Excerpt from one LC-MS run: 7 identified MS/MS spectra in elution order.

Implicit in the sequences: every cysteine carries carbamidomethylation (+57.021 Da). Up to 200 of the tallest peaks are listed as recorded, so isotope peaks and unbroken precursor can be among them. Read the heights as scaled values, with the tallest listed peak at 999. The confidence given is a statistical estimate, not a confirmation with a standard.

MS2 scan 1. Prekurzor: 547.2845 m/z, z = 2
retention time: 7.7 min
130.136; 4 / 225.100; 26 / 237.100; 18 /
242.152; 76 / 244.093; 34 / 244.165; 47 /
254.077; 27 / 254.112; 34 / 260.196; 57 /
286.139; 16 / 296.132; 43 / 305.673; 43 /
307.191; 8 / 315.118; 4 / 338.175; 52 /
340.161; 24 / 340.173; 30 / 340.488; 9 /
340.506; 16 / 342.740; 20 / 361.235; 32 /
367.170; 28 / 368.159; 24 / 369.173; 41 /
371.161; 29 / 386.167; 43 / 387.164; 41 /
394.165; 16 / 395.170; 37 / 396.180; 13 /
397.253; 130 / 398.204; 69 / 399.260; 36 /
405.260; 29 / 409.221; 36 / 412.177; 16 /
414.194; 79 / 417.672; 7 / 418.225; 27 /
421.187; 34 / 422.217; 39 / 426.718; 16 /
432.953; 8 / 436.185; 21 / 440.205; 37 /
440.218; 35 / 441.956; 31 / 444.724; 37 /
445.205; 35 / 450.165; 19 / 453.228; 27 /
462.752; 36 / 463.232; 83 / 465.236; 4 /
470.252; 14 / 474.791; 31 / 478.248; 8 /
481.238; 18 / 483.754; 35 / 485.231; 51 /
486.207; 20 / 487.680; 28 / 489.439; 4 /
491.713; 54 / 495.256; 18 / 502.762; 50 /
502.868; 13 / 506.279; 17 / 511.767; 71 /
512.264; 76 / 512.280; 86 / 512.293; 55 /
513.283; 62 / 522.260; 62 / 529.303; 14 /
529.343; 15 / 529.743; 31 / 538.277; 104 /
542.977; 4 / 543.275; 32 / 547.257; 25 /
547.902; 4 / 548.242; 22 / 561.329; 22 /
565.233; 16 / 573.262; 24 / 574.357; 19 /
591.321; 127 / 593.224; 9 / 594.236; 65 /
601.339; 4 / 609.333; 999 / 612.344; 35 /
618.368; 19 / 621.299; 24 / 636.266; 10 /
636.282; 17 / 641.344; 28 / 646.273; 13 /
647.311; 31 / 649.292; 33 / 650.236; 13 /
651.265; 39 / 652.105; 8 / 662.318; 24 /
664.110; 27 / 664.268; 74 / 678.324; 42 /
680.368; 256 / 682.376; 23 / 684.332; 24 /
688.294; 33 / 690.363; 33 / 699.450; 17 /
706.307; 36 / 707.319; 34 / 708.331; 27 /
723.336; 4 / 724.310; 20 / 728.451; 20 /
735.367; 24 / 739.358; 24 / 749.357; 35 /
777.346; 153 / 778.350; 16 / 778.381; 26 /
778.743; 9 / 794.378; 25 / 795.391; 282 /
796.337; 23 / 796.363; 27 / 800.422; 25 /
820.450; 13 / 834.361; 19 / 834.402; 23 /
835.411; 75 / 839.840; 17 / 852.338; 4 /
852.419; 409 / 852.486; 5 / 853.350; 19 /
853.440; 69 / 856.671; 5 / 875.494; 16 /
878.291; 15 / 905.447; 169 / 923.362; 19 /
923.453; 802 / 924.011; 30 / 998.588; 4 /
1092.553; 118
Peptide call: AVAGDAPN(+0.98)HLK (99%)
Modified residues: deamidation on N8 | Precursor error: -1.8 ppm | Matched intensity: 53% | Organism: Akkermansia muciniphila
Annotated peaks: y_5 (609.333), y_9 (923.453), y_8 (852.419), y_7 (795.391), y_6 (680.368), y_9-H2O (905.447), y_3 (397.253), p-H2O++ (538.277), y_4 (512.280), b_5 (414.194), b_3 (242.152), y_10++ isotope (512.264), y_10++ (511.767), y_7++ (398.204), y_4 isotope (513.283), y_2 (260.196), b_6 (485.231), y_10-H2O++ (502.762), internal AGD (244.093), y_9-H2O++ (453.228), y_7-NH3 (778.381), y_8-H2O (834.402), b_9 (834.361), y_4-NH3 (495.256), y_8++ (426.718), b_5-H2O (396.180)

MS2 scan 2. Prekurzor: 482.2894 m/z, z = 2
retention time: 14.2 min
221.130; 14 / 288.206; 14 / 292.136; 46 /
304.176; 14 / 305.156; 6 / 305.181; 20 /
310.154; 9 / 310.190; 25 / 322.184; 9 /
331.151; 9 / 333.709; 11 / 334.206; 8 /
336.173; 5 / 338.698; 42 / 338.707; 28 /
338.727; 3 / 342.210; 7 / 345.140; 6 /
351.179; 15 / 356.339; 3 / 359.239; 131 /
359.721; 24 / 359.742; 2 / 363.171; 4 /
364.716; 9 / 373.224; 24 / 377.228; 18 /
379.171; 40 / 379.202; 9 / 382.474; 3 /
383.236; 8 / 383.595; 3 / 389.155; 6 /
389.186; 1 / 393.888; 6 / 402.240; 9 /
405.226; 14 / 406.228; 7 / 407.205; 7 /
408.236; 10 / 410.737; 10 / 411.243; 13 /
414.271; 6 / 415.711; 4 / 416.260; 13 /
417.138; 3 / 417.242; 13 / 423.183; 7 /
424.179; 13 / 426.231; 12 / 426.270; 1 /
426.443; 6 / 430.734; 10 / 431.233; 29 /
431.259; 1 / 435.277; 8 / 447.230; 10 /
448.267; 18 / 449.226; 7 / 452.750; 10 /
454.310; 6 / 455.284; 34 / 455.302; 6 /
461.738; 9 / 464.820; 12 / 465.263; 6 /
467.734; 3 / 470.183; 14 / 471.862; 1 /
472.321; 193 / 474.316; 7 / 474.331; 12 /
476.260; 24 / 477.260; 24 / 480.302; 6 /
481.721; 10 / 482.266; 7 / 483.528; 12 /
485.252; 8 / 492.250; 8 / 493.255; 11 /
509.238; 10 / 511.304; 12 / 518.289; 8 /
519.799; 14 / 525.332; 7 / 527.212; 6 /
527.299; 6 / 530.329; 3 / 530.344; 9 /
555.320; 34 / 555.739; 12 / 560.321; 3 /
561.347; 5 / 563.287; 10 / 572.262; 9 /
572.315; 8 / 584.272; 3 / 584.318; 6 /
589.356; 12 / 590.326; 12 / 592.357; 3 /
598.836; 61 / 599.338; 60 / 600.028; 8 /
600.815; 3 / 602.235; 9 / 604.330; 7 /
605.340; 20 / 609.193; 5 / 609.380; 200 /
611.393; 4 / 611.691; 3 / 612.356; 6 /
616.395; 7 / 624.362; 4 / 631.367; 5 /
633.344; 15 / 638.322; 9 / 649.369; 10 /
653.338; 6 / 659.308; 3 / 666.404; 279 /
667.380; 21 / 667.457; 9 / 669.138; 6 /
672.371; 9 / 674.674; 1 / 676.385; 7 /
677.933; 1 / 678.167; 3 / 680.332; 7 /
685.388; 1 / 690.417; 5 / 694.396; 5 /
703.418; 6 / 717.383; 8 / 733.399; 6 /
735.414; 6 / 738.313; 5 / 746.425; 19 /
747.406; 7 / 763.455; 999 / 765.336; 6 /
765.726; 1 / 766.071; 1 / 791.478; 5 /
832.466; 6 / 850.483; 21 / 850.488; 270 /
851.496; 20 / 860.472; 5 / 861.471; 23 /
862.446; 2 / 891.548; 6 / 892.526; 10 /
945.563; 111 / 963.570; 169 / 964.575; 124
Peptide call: LSPGHIAIR (99%)
Modified residues: none | Precursor error: -2.0 ppm | Matched intensity: 65% | Organism: Akkermansia muciniphila
Annotated peaks: y_7 (763.455), y_6 (666.404), y_8 (850.488), y_5 (609.380), y_4 (472.321), p (963.570), y_3 (359.239), p isotope (964.575), b_7++ (338.698), internal SPGH (379.171), internal PGHIA (476.260), y_8 isotope (851.496), b_6 (605.340), y_7-NH3 (746.425), y_2 (288.206), internal PGHI (405.226), y_8-NH3++ (417.242), y_6++ (333.709), y_6-NH3 (649.369), internal HIA (322.184), b_5 (492.250), b_7 (676.385), y_3-NH3 (342.210), internal PGHI isotope (406.228), y_8-H2O (832.466), y_4-H2O (454.310), y_4-NH3 (455.302), y_5-NH3 (592.357)

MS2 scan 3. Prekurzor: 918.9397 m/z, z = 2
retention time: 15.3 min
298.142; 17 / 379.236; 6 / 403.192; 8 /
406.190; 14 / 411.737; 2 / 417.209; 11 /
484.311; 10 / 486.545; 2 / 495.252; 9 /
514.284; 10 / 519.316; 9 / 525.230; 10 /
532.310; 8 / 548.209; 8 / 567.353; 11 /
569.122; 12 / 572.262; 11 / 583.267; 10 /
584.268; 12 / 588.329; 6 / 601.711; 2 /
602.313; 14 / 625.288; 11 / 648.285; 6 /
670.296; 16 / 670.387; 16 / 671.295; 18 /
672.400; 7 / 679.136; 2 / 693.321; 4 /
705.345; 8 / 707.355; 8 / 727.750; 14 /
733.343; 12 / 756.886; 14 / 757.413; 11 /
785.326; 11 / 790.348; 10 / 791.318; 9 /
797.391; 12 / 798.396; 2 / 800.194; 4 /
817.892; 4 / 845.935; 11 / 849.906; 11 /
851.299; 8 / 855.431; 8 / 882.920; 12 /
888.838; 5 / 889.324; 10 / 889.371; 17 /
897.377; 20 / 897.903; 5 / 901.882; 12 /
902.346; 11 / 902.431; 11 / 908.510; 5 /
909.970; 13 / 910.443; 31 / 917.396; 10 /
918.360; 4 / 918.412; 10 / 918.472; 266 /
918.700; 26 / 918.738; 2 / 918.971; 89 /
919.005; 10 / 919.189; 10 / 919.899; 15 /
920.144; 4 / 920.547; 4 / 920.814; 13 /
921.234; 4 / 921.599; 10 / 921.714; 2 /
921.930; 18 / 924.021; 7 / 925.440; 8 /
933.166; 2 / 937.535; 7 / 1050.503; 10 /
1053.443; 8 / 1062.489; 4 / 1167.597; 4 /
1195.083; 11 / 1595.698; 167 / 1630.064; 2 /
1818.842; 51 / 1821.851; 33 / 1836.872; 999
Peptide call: LKPIDQELDDYTCAR (85%)
Modified residues: only the fixed ones | Precursor error: -4.1 ppm | Matched intensity: 53% | Organism: Akkermansia muciniphila
Annotated peaks: p (1836.872), y_13 (1595.698), p-NH3++ (910.443), y_5 (670.296), y_3 (406.190), y_6 (785.326), b_5 (567.353), b_12-H2O++ (707.355), b_8 (937.535), b_10 (1167.597)

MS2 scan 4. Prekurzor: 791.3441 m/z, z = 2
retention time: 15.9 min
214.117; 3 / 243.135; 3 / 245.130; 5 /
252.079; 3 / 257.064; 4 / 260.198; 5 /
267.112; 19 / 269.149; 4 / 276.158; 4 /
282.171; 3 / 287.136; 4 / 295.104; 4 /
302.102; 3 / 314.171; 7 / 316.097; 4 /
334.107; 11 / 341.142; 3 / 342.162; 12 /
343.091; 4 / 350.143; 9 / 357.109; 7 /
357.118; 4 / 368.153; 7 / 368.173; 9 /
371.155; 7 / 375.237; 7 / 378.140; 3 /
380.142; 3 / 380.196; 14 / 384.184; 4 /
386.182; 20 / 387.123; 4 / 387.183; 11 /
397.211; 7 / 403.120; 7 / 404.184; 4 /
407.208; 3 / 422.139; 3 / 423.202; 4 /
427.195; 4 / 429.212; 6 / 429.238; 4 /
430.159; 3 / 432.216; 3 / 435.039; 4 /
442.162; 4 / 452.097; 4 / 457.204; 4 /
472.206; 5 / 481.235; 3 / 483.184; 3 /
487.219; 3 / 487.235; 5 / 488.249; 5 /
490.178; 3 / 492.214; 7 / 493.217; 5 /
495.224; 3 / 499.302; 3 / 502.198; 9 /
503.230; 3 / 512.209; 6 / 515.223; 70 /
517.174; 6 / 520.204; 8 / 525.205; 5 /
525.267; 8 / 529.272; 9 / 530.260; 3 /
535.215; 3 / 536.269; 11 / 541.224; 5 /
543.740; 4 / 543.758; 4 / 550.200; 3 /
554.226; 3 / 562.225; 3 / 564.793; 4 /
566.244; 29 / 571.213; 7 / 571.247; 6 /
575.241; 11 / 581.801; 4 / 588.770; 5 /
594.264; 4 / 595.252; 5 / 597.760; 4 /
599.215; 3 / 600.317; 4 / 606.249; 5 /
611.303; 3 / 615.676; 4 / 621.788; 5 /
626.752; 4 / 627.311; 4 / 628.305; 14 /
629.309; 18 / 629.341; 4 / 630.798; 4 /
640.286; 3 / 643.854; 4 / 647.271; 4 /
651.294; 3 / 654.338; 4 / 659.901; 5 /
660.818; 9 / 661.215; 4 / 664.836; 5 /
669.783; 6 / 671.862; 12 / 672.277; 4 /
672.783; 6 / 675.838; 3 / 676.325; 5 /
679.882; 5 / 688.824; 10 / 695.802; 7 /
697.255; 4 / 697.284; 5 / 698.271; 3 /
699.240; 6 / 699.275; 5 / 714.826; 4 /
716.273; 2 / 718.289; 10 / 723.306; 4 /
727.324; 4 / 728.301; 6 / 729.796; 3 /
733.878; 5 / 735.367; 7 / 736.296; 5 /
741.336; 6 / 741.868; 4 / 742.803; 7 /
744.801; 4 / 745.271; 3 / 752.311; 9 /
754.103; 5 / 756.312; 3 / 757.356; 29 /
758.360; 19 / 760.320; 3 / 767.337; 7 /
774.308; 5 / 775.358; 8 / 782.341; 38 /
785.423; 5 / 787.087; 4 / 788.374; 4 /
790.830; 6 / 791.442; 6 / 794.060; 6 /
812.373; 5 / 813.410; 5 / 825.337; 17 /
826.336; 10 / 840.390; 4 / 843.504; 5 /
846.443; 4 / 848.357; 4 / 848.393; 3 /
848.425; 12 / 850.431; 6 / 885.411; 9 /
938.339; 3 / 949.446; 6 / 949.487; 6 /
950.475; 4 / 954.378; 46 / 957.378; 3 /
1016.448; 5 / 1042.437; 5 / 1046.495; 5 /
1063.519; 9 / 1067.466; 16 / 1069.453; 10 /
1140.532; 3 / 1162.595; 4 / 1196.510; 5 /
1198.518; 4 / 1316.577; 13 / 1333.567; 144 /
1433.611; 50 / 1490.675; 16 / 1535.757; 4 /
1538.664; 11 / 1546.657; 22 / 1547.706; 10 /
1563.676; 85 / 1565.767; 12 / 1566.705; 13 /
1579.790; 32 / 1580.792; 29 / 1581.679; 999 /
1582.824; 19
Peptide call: FTHEIEQMCCVK (99%)
Modified residues: only the fixed ones | Precursor error: -3.1 ppm | Matched intensity: 57% | Organism: Akkermansia muciniphila
Annotated peaks: p (1581.679), y_10 (1333.567), b_4 (515.223), y_7 (954.378), p-H2O++ (782.341), b_6 (757.356), y_4 (566.244), b_3 (386.182), b_6 isotope (758.360), y_6 (825.337), y_8 (1067.466), b_5 (628.305), b_3 isotope (387.183), b_11++ (718.289), y_6 isotope (826.336), b_7 (885.411), b_3-H2O (368.173), internal THE-H2O (350.143), internal THE (368.153), y_9 (1196.510), y_5 (697.284), b_8 (1016.448)

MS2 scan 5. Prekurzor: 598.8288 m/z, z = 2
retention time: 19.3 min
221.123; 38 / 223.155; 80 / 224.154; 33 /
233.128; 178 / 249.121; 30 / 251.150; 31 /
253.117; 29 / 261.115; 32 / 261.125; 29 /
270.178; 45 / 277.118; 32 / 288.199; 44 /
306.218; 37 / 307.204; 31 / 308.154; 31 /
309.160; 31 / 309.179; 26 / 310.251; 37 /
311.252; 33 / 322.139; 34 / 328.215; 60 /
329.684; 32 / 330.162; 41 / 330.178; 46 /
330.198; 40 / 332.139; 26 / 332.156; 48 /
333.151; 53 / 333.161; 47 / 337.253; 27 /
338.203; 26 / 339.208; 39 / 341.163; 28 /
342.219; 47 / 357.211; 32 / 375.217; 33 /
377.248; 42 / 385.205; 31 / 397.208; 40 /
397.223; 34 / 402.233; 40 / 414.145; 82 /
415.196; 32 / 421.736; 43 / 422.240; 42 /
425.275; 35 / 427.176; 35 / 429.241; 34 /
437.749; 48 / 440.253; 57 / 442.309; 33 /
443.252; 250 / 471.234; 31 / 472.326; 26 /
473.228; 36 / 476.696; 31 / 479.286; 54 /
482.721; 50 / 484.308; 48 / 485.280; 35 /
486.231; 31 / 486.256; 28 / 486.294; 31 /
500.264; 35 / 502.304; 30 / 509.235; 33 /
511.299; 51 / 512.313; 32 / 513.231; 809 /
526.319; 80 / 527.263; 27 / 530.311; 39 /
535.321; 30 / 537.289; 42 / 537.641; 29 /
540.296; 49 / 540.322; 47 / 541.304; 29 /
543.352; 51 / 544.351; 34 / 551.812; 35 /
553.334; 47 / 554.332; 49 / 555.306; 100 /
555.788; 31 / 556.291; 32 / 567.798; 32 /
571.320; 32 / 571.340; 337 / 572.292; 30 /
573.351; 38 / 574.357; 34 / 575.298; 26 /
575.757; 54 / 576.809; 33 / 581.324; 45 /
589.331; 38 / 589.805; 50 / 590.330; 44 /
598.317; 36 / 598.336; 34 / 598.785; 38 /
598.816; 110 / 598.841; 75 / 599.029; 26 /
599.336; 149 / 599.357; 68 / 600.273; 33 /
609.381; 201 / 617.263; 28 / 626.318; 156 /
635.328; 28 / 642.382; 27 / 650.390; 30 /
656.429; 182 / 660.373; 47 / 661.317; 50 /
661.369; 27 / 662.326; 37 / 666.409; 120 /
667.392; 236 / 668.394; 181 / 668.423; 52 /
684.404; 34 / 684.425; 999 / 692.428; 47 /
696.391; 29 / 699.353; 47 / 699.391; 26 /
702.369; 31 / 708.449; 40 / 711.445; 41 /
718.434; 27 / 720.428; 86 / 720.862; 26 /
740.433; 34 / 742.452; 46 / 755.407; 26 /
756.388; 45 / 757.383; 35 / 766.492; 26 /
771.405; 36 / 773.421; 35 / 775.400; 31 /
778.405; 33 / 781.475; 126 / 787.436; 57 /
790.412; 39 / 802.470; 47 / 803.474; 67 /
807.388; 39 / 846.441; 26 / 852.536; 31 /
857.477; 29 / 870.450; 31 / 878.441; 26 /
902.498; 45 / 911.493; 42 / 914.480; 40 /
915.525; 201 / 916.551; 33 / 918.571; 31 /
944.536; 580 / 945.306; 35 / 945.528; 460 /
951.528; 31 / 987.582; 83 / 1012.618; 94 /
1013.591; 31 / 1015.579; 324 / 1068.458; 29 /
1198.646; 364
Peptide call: LKSELLPYAY (99%)
Modified residues: none | Precursor error: -4.9 ppm | Matched intensity: 37% | Organism: Akkermansia muciniphila
Annotated peaks: b_6 (684.425), y_4 (513.231), b_8 (944.536), b_5 (571.340), b_9 (1015.579), b_6-NH3 (667.392), a_6 (656.429), b_6-NH3 isotope (668.394), y_5 (626.318), b_7 (781.475), b_6-H2O (666.409), a_9 (987.582), b_4-H2O (440.253), internal PYA (332.156), b_5-H2O (553.334), internal SEL (330.162), a_8 (916.551), y_2 (253.117)

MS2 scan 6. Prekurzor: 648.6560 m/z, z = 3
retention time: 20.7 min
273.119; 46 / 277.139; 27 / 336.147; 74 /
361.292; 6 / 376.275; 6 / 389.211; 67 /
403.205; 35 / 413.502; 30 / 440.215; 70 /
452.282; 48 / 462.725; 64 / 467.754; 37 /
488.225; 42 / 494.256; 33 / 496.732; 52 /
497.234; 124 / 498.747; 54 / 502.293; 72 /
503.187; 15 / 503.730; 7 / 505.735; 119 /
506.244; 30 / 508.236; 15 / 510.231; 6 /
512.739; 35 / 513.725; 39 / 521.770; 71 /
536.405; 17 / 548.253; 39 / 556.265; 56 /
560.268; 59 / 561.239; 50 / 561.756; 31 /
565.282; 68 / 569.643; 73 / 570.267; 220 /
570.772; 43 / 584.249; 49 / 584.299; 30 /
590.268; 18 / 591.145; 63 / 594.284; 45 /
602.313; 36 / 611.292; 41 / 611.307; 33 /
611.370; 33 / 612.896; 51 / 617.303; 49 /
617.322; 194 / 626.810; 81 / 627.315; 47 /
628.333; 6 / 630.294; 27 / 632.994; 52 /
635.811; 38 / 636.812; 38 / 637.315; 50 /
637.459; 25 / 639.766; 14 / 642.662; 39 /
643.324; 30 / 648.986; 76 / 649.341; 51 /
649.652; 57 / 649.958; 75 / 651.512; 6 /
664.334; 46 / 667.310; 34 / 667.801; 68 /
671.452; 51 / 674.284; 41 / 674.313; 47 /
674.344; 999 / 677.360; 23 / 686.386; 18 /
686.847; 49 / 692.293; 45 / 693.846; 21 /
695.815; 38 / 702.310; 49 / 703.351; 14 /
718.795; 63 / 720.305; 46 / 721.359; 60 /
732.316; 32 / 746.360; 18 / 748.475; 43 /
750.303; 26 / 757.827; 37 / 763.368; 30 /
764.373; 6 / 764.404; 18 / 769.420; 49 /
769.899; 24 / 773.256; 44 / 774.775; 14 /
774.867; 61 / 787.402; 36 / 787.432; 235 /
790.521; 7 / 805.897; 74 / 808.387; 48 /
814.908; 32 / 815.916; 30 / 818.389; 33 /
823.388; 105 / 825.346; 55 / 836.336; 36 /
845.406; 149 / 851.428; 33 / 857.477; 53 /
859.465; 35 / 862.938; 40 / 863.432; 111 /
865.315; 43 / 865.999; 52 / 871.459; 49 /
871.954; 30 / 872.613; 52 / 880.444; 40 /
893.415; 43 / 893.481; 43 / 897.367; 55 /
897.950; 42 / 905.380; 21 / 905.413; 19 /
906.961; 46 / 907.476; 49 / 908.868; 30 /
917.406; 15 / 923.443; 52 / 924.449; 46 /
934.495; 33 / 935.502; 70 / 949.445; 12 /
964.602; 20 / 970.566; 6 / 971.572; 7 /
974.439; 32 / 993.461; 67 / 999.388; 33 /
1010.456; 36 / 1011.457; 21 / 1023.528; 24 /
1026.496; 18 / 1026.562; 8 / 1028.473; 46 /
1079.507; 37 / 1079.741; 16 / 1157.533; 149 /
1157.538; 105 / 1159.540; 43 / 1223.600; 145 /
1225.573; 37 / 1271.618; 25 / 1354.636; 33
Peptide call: MAIGHTPNTSFLGDLVDR (99%)
Modified residues: none | Precursor error: -5.6 ppm | Matched intensity: 39% | Organism: Akkermansia muciniphila
Annotated peaks: y_6 (674.344), y_7 (787.432), b_11-H2O++ (570.267), y_5 (617.322), b_10-NH3++ (497.234), b_10++ (505.735), b_11 (1157.538), b_12-H2O++ (626.810), y_15-H2O++ (805.897), y_4 (502.293), y_3 (389.211), b_10-NH3 (993.461), b_10-H2O++ (496.732), b_9 (923.443), y_7-H2O (769.420), y_16++ (871.459), b_12-H2O++ isotope (627.315), y_2-NH3 (273.119), b_13++ (664.334), y_17++ (906.961), b_9 isotope (924.449), b_11-H2O++ isotope (570.772), y_17-H2O++ (897.950), b_6 (611.292), y_16-NH3++ (862.938), p-H2O+++ (642.662), b_12++ (635.811), y_8++ (467.754), b_10 (1010.456), y_8 (934.495), y_15++ (814.908), y_16++ isotope (871.954), b_10 isotope (1011.457), b_9-H2O (905.413)

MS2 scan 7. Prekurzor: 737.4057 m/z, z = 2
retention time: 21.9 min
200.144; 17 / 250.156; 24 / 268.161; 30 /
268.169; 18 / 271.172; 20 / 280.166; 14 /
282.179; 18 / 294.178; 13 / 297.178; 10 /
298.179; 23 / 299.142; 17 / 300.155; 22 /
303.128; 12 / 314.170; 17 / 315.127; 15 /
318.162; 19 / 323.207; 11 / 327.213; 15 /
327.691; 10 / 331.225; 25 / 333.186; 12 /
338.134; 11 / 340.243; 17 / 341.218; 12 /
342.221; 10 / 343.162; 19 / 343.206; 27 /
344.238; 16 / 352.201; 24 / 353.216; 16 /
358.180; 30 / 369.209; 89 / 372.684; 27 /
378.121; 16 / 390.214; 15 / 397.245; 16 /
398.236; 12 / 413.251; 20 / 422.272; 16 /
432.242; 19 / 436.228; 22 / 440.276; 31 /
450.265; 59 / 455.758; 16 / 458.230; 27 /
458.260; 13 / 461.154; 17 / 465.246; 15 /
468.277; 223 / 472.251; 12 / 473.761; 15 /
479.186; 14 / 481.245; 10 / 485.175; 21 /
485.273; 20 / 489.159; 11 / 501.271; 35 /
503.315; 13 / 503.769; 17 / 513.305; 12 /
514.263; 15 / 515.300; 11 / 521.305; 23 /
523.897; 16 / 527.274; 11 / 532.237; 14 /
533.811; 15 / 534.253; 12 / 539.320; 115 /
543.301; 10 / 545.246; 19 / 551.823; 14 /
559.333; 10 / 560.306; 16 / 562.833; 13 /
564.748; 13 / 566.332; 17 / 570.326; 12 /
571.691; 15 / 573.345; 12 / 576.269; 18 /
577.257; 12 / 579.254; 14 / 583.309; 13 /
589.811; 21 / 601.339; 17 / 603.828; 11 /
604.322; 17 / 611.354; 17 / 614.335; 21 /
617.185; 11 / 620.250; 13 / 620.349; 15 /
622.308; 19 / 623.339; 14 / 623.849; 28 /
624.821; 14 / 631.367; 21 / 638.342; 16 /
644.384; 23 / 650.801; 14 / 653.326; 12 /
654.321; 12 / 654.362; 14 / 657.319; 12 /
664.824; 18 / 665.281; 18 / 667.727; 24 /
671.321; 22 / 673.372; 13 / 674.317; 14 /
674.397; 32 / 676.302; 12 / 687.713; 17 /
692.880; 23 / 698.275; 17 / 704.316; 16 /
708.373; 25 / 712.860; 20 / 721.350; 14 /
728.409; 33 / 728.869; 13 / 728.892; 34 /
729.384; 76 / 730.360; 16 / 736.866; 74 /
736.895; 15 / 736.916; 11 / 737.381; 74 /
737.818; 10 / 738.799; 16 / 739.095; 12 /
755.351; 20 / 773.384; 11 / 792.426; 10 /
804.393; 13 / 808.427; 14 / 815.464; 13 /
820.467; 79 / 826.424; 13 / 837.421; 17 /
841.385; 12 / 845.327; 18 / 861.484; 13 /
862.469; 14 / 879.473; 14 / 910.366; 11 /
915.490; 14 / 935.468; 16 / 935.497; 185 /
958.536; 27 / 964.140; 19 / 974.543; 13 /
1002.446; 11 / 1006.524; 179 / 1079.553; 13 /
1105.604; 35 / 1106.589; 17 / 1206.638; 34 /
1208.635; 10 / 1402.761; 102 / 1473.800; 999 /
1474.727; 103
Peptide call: APVTVAN(+0.98)FLNLASR (99%)
Modified residues: deamidation on N7 | Precursor error: -1.3 ppm | Matched intensity: 48% | Organism: Akkermansia muciniphila
Annotated peaks: p (1473.800), b_5 (468.277), y_8 (935.497), y_9 (1006.524), b_6 (539.320), y_13 (1402.761), b_4 (369.209), y_7 (820.467), b_5-H2O (450.265), y_10 (1105.604), y_11 (1206.638), p-NH3++ (728.892), p-H2O++ (728.409), b_3-H2O (250.156), y_13-H2O++ (692.880), b_6-H2O (521.305), b_3 (268.169), y_9++ (503.769), internal PVTV (397.245), y_5 (560.306), internal PVTVAN(+0.98) (583.309), y_3 (333.186), a_4 (341.218), y_11++ (603.828)

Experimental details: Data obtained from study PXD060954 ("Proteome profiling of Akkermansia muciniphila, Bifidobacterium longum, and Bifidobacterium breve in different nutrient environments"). Sample from Akkermansia muciniphila ATCC BAA-835. The study asks how glycans shape growth and protein expression of Akkermansia muciniphila, Bifidobacterium breve and Bifidobacterium longum in monoculture and pairwise co-culture. Cultures were grown anaerobically for 24 h in BHI base medium alone or with glucose + N-acetylglucosamine, mucin or arabinoxylan, with three biological replicates each, and analysed by label-free proteomics. Experimental condition: strain: ATCC BAA-835; treatment: monoculture; medium: BHI base medium; material: cell pellet; time: 24 h. The proteins had been digested by trypsin. The mass spectrometer was timsTOF Pro.